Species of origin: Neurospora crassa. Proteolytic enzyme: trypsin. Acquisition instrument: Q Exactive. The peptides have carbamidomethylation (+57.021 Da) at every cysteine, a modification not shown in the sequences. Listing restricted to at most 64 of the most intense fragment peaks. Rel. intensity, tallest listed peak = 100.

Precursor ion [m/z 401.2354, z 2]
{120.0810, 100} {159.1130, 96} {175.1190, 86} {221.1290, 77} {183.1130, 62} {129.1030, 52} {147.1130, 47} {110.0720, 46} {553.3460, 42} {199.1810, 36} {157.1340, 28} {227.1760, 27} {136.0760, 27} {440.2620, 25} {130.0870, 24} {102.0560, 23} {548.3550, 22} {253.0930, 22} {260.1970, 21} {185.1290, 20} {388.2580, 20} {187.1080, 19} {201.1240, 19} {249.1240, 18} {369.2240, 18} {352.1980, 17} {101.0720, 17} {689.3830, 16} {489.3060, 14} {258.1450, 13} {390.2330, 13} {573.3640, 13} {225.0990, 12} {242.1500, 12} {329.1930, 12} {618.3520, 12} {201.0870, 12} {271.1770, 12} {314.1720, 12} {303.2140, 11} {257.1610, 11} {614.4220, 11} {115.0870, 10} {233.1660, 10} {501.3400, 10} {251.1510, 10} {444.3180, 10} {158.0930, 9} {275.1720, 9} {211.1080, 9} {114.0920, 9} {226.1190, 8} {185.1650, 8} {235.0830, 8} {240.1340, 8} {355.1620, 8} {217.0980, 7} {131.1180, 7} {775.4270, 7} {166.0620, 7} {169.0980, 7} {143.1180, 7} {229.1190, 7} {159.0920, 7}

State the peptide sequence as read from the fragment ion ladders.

For precursor m/z 401.2354 and charge 2+: neutral mass 800.456 Da.

y fragments, read from the C-terminus, starting with one water and one proton (19.018):
y1 175.1190: +156.1012 = R
y3 369.2240: +194.1050 = possibly P + P
y4 440.2620: +71.0380 = A
y5 553.3460: +113.0840 = L/I
How far from the last y ion to MH+? 248.12 = maybe F + T; order not shown

Result: (248.12 Da)LA(194.1050 Da)R, incomplete where a mass is shown. I and L are not distinguished.

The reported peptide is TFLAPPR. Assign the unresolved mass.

248.12: TF, 248.116 by calculation
194.1050: PP, 194.106 by calculation
Calculated mass 800.454 Da; observed 800.456 Da.

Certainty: almost certain
Ion assignments: 120.0810 = F immonium, 158.0930 = y1-NH3, 175.1190 = y1, 221.1290 = a2, 249.1240 = b2, 352.1980 = y3-NH3, 369.2240 = y3, 440.2620 = y4, 553.3460 = y5